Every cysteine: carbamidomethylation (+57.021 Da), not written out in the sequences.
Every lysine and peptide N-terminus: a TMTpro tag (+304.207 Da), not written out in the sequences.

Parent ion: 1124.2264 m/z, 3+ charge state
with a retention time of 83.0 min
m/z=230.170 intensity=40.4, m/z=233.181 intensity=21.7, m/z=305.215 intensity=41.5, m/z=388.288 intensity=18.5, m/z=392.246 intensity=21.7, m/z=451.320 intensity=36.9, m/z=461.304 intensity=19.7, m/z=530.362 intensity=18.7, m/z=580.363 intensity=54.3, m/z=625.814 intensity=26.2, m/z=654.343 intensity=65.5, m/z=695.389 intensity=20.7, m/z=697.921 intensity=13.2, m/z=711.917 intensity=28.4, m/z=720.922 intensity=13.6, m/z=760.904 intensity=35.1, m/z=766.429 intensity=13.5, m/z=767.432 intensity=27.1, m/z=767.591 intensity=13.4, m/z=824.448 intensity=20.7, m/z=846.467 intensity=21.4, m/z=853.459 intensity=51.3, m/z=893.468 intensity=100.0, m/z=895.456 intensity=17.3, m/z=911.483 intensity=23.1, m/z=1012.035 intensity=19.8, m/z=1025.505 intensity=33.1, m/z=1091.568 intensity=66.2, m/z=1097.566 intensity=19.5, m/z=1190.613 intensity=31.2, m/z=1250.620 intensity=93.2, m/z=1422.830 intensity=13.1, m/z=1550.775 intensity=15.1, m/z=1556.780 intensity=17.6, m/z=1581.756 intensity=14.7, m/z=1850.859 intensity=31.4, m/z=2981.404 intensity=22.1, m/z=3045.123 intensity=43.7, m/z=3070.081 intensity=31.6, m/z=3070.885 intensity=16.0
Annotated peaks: 451.320 y1; 580.363 y2; 695.389 y3; 766.429 y4; 853.459 y5; 1025.505 y7; 1250.620 y9; 625.814 y9++; 1581.756 y12; 1850.859 y15; 1190.613 y17++; 392.246 b1; 654.343 b3; 767.432 b4; 824.448 b5; 760.904 b8++; 895.456 b11++; 893.468 b6-H3PO4; 1422.830 b8-H3PO4; 711.917 b8-H3PO4++; 846.467 b11-H3PO4++; 1012.035 b14-H3PO4++; 1091.568 p-H3PO4+++; 530.362 PK internal; 305.215 whole tag
Candidates, best first:
1) SFDLGS(+79.97)PKPGDETTPQGDSADEK (prob. 99%)
PTMs: phosphorylation on S6; Elemental formula: C123[13C]21H228N29[15N]6O54P; Share of listed intensity explained: 73%; Backbone bonds with an ion: 14 of 22; Measured neutral mass: 3369.657 Da; Order not fixed by the main ion series: F2-D3, P7-K8, P9-D11, E12-T14, P15-Q16, G17-D18

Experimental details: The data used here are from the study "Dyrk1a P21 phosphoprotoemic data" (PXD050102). Sample organism: Mus musculus. The sample: material: whole brain; time: postnatal day 21; extract: phosphopeptide immunoaffinity enrichment. The protein sample was treated with trypsin for digestion. Note that the data were acquired on Orbitrap Fusion with HCD fragmentation.